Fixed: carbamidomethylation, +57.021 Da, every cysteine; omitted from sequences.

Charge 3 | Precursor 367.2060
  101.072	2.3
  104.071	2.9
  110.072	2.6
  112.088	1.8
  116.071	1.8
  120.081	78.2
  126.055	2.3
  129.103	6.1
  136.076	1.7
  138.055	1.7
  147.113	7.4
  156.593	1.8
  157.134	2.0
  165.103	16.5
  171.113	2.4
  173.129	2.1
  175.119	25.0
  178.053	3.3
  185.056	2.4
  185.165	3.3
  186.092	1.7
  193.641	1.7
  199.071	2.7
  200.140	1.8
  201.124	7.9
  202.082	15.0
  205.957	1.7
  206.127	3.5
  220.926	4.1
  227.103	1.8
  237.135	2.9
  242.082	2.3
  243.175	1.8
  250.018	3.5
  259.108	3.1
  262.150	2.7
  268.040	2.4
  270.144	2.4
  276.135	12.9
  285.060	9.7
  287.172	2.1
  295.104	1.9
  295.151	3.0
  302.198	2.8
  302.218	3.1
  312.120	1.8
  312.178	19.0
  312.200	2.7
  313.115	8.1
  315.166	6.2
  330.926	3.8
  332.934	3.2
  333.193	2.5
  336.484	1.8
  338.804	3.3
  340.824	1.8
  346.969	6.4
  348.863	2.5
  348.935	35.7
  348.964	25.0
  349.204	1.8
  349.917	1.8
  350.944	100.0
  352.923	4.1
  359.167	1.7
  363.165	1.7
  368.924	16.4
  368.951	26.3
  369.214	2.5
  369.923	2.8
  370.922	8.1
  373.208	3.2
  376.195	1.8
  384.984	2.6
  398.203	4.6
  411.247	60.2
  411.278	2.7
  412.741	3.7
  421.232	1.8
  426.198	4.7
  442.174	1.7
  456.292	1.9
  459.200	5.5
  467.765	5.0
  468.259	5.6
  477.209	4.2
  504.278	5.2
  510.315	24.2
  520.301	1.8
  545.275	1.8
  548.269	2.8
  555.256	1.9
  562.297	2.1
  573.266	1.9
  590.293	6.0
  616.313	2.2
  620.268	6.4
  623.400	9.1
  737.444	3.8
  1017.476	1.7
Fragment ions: 101.072 = immonium Q; 110.072 = immonium H; 112.088 = immonium R-17; 120.081 = immonium F; 156.593 = y2^2+; 175.119 = y1; 206.127 = y3^2+; 259.108 = b2-17; 276.135 = b2; 295.151 = y2-17; 312.178 = y2; 312.200 = y5^2+; 315.166 = SNL internal; 363.165 = b3; 411.247 = y3; 412.741 = y7^2+; 459.200 = b4-18; 467.765 = y8-18^2+; 468.259 = y8-17^2+; 477.209 = b4; 510.315 = y4; 562.297 = a5; 573.266 = b5-17; 590.293 = b5; 623.400 = y5; 737.444 = y6
Top candidate: FQSNLVVHR
Chance of being right: 99%
Close rivals: n/a
Mods: none | Theoretical neutral mass: 1098.5934 Da | Error: +2.5 ppm | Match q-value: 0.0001 | Protein match: BCL11 transcription factor A (BCL11A, Q9H165) | Precursor neutral mass: 1098.596 Da

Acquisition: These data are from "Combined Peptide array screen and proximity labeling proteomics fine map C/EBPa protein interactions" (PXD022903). In terms of species, the sample is from Homo sapiens. Experimental condition: strain: NB4; material: cells; extract: neutravidin pulldown of biotinylated proteins; method: BioID, label-free DDA, Q Exactive HF-X. Protease for the digest: trypsin. Fragmentation was done with HCD.